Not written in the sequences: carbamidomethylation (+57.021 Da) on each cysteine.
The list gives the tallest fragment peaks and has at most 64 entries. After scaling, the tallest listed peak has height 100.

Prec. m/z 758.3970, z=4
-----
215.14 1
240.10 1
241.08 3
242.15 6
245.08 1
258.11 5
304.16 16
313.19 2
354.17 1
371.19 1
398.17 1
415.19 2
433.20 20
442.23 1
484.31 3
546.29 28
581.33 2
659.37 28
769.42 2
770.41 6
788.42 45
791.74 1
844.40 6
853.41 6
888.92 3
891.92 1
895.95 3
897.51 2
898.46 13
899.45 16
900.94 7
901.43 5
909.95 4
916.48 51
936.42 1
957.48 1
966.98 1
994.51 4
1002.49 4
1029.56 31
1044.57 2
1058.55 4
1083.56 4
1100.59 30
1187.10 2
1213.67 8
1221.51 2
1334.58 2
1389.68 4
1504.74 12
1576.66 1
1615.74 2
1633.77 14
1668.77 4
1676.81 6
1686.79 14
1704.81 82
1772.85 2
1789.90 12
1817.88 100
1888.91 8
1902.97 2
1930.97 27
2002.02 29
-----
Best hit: KIELNGNKFTEDDEAIIALQELLEER (confidence 0.99)
Calculated mass: 3029.5557 Da; Matched intensity: 91%; Backbone bonds with an ion: 17 of 25; Taxon: Sordaria macrospora; Residues the ladder does not order: K1-L4, N5-N7, T10-D12, E25-R26
Fragment annotation: b16 = 1817.88 | b15 = 1704.81 | y7 = 916.48 | y6 = 788.42 | y8 = 1029.56 | y9 = 1100.59 | b18 = 2002.02 | y5 = 659.37 | y4 = 546.29 | b17 = 1930.97 | y3 = 433.20 | y7-NH3 = 899.45 | y2 = 304.16 | b15-H2O = 1686.79 | b14 = 1633.77 | y7-H2O = 898.46 | b13 = 1504.74 | a16 = 1789.90 | y10 = 1213.67 | b16-NH3^2+ = 900.94 | y6-H2O = 770.41 | a15 = 1676.81 | int(LQ) = 242.15 | b15-NH3^2+ = 844.40 | int(QE) = 258.11 | b12 = 1389.68 | y9-NH3 = 1083.56 | b4 = 484.31 | b14-H2O = 1615.74 | y3-H2O = 415.19 | a17 = 1902.97 | b7 = 769.42 | int(ALQ) = 313.19 | b5-NH3 = 581.33 | b9 = 1044.57 | b8 = 897.51 | b17-NH3^2+ = 957.48 | int(ED) = 245.08 | int(QE-H2O) = 240.10 | int(ALQE) = 442.23

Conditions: The analysed material came from Sordaria macrospora. The sample: strain: R19027 (wild type); genotype: wild type; genome: PRJNA391581; material: mycelium; time: 7 days; medium: BMM liquid medium; method: trypsin digestion, pH 8. Digest: trypsin.